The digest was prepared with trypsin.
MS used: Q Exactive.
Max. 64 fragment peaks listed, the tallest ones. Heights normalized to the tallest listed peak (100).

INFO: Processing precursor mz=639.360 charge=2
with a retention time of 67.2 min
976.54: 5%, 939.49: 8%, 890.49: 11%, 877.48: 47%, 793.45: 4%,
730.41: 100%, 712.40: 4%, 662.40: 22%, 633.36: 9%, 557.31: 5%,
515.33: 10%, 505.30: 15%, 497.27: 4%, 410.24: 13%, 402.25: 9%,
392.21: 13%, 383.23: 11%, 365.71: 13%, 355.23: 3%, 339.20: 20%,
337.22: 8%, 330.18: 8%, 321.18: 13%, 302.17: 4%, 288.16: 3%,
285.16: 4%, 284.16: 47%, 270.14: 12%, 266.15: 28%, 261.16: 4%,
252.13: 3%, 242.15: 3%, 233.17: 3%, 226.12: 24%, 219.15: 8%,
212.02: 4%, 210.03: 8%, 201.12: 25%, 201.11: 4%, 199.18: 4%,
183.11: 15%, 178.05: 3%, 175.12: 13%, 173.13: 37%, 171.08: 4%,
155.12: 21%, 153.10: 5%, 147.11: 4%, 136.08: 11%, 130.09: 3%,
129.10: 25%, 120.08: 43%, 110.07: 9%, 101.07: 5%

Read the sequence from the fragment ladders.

Precursor neutral mass is 1276.705 Da (m/z 639.360, charge state 2+).

The y-ion series, read from the C-terminus, with a start of 19.018 (water plus a proton):
y1 147.11: +128.09 = K
y3 321.18: +174.07 = perhaps S + S
y4 392.21: +71.03 = A
y5 505.30: +113.09 = L/I
y6 633.36: +128.06 = Q
y7 730.41: +97.05 = P
y8 877.48: +147.07 = F
From the last y ion to the intact peptide (MH+): 400.23 = an open gap

The b ions, taken from the N-terminus, build up from a proton (1.007):
b2 201.12: +200.11 = a gap that could be L/I + S, or T + V
b3 302.17: +101.05 = T

Between the cleavages of b 302.17 and y 877.48, by the precursor mass: 99.07 = V

Putting the steps together: <gap 200.11>TVFPQLA<gap 174.07>K. This is not a full sequence. Read L as L or I.

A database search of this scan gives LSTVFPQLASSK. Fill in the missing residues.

Gap 200.11 -> LS (200.116)
Gap 174.07 -> SS (174.064)
The whole peptide comes to 1276.703 Da, against 1276.705 measured.

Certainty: 99%
Fragment matches:
147.11: y1
321.18: y3
392.21: y4
505.30: y5
633.36: y6
730.41: y7
365.71: y7++
877.48: y8
201.12: b2
302.17: b3
129.10: y1-H2O
130.09: y1-NH3
712.40: y7-H2O
183.11: b2-H2O
284.16: b3-H2O
383.23: b4-H2O
173.13: a2
226.12: internal PQ
242.15: internal QL
270.14: internal STV-H2O
288.16: internal STV
339.20: internal PQL
410.24: internal PQLA
497.27: internal PQLAS
101.07: immonium Q
120.08: immonium F
Likely interfering peptide: IIRQEPSDSPMFIINR [z=3] - y1 175.12, y3 402.25, y4 515.33, y5 662.40, y6 793.45, b8 939.49